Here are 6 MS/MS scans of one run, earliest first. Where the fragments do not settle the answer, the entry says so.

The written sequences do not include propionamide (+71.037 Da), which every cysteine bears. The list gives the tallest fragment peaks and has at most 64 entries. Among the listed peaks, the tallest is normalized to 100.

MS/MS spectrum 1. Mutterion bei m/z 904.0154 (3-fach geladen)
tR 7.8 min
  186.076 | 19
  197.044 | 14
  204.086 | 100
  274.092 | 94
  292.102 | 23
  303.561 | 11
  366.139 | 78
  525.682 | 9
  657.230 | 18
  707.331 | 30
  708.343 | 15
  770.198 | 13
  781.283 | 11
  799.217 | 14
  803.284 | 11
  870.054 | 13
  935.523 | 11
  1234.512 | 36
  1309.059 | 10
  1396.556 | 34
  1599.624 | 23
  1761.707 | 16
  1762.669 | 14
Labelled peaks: none
Proposed peptide: no peptide assigned

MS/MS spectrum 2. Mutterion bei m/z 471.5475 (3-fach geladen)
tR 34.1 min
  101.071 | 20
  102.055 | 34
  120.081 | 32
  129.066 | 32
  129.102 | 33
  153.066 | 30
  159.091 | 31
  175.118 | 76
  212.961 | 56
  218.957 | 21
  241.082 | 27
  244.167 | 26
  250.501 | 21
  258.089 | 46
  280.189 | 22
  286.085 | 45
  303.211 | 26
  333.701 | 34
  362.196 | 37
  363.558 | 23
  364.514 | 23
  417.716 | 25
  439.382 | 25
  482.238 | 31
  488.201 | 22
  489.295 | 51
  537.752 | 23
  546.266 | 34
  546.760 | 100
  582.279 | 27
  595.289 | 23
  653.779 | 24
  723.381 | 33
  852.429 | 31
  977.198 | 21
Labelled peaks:
y1 175.118
y2 303.211
y3 489.295
y5 723.381
y5^2 362.196
y6 852.429
y6-H2O^2 417.716
y7-H2O^2 482.238
y8-H2O^2 546.266
y8-NH3^2 546.760
b2-H2O 286.085
a1 102.055
imm(Q) 101.071
imm(F) 120.081
imm(W) 159.091
Proposed peptide: ECQEESFWKR
Posterior probability: 85%
Runners-up: anything else (15%)
PTMs: only the fixed ones
Calculated monoisotopic mass: 1411.6190 Da

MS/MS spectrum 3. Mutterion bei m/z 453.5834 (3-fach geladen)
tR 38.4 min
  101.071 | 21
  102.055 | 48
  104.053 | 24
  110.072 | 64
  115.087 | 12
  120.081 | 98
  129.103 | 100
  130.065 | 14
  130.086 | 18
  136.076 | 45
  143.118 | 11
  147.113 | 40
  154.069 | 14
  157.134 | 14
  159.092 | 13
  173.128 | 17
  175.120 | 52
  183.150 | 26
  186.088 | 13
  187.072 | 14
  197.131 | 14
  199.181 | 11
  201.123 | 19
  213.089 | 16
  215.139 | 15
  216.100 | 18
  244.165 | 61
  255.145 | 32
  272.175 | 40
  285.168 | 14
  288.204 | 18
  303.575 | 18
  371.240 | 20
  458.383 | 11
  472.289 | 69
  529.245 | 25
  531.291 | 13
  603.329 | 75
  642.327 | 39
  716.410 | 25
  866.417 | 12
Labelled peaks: none
Proposed peptide: unknown

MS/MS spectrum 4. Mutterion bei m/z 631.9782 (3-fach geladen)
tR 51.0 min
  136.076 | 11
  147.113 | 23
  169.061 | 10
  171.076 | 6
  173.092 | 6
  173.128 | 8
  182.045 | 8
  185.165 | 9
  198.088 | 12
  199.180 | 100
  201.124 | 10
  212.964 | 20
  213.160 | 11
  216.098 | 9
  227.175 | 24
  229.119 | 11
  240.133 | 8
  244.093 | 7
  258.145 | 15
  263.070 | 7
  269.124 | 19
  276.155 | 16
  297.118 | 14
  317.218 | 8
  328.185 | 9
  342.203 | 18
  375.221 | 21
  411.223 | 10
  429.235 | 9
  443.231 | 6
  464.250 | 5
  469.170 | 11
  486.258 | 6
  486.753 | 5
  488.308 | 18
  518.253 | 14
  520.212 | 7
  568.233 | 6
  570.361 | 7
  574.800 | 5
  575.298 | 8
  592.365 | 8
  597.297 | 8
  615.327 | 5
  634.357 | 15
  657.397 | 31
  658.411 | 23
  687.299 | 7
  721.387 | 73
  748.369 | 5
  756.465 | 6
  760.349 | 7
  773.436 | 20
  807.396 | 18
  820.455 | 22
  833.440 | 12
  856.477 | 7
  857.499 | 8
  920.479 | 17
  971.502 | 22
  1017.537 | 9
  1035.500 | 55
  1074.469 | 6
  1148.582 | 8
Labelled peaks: none
Proposed peptide: not identified

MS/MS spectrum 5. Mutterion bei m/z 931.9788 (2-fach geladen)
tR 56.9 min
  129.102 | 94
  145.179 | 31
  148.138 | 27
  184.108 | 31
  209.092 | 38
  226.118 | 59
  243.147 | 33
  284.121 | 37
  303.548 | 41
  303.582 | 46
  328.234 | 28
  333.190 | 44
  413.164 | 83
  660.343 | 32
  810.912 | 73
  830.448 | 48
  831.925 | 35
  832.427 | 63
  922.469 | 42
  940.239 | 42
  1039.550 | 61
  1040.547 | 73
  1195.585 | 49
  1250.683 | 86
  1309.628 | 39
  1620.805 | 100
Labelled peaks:
y13 1620.805
y13^2 810.912
b2 243.147
b2-NH3 226.118
Proposed peptide: KNQPDFSQENFKKPR
Posterior probability: 35%
Runners-up: anything else (65%)

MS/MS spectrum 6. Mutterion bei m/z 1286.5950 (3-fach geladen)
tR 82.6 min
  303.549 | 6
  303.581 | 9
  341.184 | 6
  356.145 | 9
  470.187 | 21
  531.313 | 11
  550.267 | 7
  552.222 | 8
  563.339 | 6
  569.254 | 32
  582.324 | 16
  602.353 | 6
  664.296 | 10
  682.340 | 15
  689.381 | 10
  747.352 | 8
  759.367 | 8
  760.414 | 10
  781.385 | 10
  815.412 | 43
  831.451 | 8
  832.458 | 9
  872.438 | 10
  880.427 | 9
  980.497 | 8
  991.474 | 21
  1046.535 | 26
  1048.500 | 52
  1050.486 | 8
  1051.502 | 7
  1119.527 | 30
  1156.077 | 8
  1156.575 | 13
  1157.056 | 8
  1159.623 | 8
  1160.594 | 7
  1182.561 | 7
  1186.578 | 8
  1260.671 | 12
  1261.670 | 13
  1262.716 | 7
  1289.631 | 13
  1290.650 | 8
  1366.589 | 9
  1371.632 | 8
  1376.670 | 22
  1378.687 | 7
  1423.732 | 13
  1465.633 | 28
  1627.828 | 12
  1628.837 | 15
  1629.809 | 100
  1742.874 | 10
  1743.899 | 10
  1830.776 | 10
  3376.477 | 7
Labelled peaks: none
Proposed peptide: unknown

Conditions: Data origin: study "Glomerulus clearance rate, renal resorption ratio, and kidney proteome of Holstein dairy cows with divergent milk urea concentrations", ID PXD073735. The sample material stems from Bos taurus. Sample conditions: strain: German Holstein; material: kidney cortex and medulla; medium: total mixed ration, 15% crude protein. Proteins were digested with trypsin. Instrument | Q Exactive HF.